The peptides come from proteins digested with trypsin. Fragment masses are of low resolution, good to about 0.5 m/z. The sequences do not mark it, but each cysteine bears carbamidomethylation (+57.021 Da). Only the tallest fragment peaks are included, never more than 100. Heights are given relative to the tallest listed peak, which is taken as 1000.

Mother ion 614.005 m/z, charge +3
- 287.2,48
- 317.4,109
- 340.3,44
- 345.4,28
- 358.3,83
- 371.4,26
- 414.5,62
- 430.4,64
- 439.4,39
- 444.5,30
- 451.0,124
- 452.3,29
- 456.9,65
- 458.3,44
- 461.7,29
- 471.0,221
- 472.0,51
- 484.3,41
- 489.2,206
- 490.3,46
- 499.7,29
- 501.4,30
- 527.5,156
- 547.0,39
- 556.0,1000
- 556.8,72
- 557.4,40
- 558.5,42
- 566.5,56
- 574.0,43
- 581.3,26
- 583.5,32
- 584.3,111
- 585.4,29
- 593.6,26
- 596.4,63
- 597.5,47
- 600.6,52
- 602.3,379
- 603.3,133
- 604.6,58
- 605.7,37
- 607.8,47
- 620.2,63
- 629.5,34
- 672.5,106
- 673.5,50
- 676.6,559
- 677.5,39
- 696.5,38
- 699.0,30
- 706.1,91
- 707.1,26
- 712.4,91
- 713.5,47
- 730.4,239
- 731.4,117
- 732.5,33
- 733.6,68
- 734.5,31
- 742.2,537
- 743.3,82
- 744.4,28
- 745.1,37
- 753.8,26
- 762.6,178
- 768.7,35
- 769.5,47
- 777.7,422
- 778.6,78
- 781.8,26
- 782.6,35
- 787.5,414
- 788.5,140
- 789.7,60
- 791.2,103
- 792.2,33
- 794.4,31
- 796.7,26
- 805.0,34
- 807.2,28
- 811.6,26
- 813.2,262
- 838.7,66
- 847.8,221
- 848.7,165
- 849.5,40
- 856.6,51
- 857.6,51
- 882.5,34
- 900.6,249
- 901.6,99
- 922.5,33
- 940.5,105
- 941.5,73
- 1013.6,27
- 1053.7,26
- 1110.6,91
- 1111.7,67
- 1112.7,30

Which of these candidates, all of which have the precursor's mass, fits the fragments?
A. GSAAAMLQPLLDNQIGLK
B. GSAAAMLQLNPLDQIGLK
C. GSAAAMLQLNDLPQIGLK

Candidate A: GSAAAMLQPLLDNQIGLK. b and y ions matched to peaks: 23 for A, 18 for B and 18 for C.

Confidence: high, 99%
Peak annotations:
317.4	y(3)
430.4	y(4)
672.5	y(6)
787.5	y(7)
900.6	y(8)
451.0	y(8)(2+)
1013.6	y(9)
1110.6	y(10)
556.0	y(10)(2+)
676.6	y(12)(2+)
742.2	y(13)(2+)
777.7	y(14)(2+)
813.2	y(15)(2+)
287.2	b(4)
358.3	b(5)
489.2	b(6)
602.3	b(7)
730.4	b(8)
940.5	b(10)
471.0	b(10)(2+)
1053.7	b(11)
527.5	b(11)(2+)
706.1	b(14)(2+)
762.6	b(15)(2+)
791.2	b(16)(2+)
847.8	b(17)(2+)
882.5	y(8)-H2O
584.3	b(7)-H2O
712.4	b(8)-H2O
490.3	b(6) M+1
585.4	b(7)-H2O M+1
603.3	b(7) M+1
673.5	y(6) M+1
731.4	b(8) M+1
788.5	y(7) M+1
901.6	y(8) M+1
941.5	b(10) M+1
1111.7	y(10) M+1